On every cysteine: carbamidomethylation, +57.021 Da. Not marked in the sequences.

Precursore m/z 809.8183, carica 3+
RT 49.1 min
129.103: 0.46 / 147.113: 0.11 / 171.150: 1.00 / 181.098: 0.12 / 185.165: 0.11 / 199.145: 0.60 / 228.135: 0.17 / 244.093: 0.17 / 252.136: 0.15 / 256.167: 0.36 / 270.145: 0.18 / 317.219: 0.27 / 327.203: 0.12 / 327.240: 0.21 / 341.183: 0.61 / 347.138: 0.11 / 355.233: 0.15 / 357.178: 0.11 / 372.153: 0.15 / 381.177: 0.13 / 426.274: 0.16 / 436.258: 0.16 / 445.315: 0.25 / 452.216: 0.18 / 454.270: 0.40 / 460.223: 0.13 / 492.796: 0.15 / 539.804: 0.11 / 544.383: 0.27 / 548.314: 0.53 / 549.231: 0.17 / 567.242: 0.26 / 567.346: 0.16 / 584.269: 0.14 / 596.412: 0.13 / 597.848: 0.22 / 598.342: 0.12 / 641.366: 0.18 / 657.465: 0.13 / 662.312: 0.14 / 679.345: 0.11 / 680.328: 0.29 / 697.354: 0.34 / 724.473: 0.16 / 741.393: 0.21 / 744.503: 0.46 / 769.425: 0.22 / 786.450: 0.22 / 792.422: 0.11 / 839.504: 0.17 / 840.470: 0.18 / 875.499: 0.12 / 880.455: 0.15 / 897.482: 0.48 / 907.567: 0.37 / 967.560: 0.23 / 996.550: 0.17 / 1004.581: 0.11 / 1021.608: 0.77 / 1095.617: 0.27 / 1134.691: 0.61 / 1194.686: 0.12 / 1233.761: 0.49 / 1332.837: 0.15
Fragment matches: y1 +K (147.11); y3 +GL (317.22); y4 +K (445.32); y5 +V (544.38); y6 +I (657.47); y7 +S (744.50); y8 +Y (907.57); y9 +N (1021.61); y10 +I (1134.69); y11 +V (1233.76); y12 +V (1332.84); b2 +VV (199.15); b3 +G (256.17); b4 +V (355.23); b6 +KL (596.41); b7 +Q (724.47); b8 +D (839.50); b9 +Q (967.56); b10 +Q (1095.62); b10++ (548.31); b11 +V (1194.69); b11++ (597.85); y1-H2O (129.10); y9-NH3 (1004.58); b10-NH3++ (539.80); a2 (171.15); a4 (327.24); int QV (228.14); int QD (244.09); int QVV (327.20); int LQD (357.18); int QDQ (372.15); int VVIN (426.27)
Leading candidate: VVGVKLQDQQVVINYSIVKGLK [99%]
Molecular formula: C111H191N29O31; Calculated mass: 2426.4261 Da; Mass error: +2.9 ppm; Intensity explained: 61%; From protein: Ena/VASP-like protein (EVL, Q9UI08); Neutral mass: 2426.433 Da; Order taken from the database: K5-L6, G20-L21

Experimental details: Sampled organism(s): Homo sapiens. The sample was digested using trypsin. Acquired with HCD fragmentation.